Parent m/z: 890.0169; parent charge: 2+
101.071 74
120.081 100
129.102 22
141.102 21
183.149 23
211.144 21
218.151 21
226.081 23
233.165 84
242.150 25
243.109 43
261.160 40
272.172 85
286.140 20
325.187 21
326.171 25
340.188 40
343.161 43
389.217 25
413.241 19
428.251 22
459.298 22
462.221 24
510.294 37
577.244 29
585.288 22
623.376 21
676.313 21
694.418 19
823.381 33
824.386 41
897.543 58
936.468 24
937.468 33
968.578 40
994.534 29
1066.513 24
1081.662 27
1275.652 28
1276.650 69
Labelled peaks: 459.298 y4; 897.543 y8; 968.578 y9; 1081.662 y10; 286.140 b3; 343.161 b4; 585.288 b6; 129.102 y1-H2O; 101.071 imm(Q)
Assignment: GDLGIEILAPEVLAIQK
Posterior probability: 90%
Alternative assignments: none close
Modified residues: none | Precursor error: +0.2 ppm | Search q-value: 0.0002 | Species: Saccharomyces cerevisiae | Neutral mass: 1778.019 Da

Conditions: The sample comes from Saccharomyces cerevisiae. Conditions of this sample: material: affinity-purified protein complexes from cell lysate; medium: YPD rich medium; time: grown to OD600 1.0; extract: anti-FLAG or IgG bead affinity purification, on-bead trypsin digest. Digestion protease: trypsin. MS2 spectra: HCD, acquired on Q Exactive HF.